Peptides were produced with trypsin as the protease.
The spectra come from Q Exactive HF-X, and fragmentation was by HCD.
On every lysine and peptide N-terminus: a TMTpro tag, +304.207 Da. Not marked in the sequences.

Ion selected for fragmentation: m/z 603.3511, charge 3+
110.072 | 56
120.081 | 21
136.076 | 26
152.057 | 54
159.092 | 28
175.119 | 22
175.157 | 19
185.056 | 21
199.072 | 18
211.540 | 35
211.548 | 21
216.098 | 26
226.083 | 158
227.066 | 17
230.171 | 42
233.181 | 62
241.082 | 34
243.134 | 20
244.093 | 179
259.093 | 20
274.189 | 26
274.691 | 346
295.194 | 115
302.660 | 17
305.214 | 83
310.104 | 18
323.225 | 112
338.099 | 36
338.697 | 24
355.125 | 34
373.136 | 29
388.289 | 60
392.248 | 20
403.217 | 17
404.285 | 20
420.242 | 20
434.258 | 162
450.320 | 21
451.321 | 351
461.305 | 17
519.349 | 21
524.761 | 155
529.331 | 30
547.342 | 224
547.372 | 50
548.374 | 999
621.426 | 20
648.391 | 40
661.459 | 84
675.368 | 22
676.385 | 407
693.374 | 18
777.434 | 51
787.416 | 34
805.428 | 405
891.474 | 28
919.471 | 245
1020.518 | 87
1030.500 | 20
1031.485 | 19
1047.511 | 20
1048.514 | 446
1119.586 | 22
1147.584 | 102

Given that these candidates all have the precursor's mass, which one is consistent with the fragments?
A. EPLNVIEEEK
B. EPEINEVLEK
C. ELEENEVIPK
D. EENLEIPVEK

Option C, ELEENEVIPK.

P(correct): 99%
Ions assigned: int. EN-CO at 216.098, int. EN-H2O at 226.083, int. EE-H2O at 241.082, int. LE at 243.134, int. EN at 244.093, int. EE at 259.093, y2²⁺ at 274.691, whole tag at 305.214, int. EEN-H2O at 355.125, int. EEN at 373.136, b1 at 434.258, y1 at 451.321, a2 at 519.349, b2-H2O at 529.331, b2 at 547.342, y2 at 548.374, a3 at 648.391, y3 at 661.459, b3 at 676.385, a4 at 777.434, b4-H2O at 787.416, b4 at 805.428, a5 at 891.474, b5 at 919.471, a6 at 1020.518, b6-H2O at 1030.500, b6-NH3 at 1031.485, b6 at 1048.514, a7 at 1119.586, b7 at 1147.584